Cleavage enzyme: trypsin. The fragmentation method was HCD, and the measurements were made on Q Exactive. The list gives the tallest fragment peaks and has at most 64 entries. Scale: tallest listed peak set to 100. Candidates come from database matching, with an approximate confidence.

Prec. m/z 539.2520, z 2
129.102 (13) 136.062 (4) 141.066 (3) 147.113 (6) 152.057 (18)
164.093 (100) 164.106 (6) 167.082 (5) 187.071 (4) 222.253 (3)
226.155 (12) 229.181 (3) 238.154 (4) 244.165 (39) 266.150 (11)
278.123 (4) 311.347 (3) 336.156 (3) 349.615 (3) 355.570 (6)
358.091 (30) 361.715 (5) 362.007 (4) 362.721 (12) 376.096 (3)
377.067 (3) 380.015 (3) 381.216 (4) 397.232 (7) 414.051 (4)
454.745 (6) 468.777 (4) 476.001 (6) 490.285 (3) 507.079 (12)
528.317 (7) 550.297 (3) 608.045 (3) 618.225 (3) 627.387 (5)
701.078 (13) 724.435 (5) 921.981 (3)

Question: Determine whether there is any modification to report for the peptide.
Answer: The answer is yes: phosphorylation on S3.

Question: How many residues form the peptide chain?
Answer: Peptide length = 10 residues.

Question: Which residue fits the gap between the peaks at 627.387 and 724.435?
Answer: The gap comes to 97.048. The residue that fits is proline (P), residue mass 97.053.

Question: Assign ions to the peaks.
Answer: 147.113 [y1+ +K]; 244.165 [y2+ +P]; 528.317 [y5+ +NGL]; 627.387 [y6+ +V]; 724.435 [y7+ +P]; 362.721 [y7++]; 187.071 [b2+ +AD]; 129.102 [y1-H2O+]; 226.155 [y2-H2O+]; 397.232 [y8-H3PO4++]; 454.745 [y9-H3PO4++]

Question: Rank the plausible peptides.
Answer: ADS(+79.97)PVNGLPK (99%)

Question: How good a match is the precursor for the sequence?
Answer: Using the theoretical m/z of 539.2524, one obtains an error of -0.8 ppm.

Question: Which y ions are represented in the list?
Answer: y1, y2, y5, y6 and y7.

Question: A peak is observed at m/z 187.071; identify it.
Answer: Identity of m/z 187.071: b2+ - the first 2 residues (AD), charge 1+.

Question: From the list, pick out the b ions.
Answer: b2.